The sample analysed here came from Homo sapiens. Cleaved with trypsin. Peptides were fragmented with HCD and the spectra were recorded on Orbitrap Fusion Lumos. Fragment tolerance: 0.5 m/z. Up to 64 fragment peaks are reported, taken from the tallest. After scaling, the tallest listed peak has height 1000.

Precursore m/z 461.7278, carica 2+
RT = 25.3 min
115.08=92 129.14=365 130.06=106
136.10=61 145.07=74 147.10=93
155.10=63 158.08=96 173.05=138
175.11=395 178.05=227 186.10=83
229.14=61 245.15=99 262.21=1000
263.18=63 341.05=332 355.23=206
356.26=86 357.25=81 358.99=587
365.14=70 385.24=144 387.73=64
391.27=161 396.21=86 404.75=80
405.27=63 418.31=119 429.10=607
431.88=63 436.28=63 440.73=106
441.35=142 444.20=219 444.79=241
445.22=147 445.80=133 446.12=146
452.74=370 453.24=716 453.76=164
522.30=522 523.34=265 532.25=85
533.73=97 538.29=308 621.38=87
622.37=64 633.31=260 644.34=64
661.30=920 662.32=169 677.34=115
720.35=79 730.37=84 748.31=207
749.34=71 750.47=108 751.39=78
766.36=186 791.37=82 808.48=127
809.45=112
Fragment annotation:
- y1 +R, 175.11
- y2 +S, 262.21
- y3 +E, 391.27
- y4 +F, 538.29
- y6 +NR, 808.48
- y6^2, 404.75
- b2 +GG, 115.08
- b3 +N, 229.14
- b4 +R, 385.24
- b5 +F, 532.25
- b6 +E, 661.30
- b7 +S, 748.31
- y1-17, 158.08
- y2-17, 245.15
- y5-17, 677.34
- y6-17, 791.37
- b6-17, 644.34
- b7-18, 730.37
- a6, 633.31
- a7, 720.35
- p-18^2, 452.74
- b6 13C, 662.32
- b7 13C, 749.34
Proposed peptides:
1) GGNRFESR (confidence 99%)
Molecular formula: C37H59N15O13; Monoisotopic mass: 921.4417 Da; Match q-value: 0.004; From protein: Cold-inducible RNA-binding protein (CIRBP, Q14011); Position in protein: 124-131; Observed mass: 921.441 Da; Stretches of unproven order: none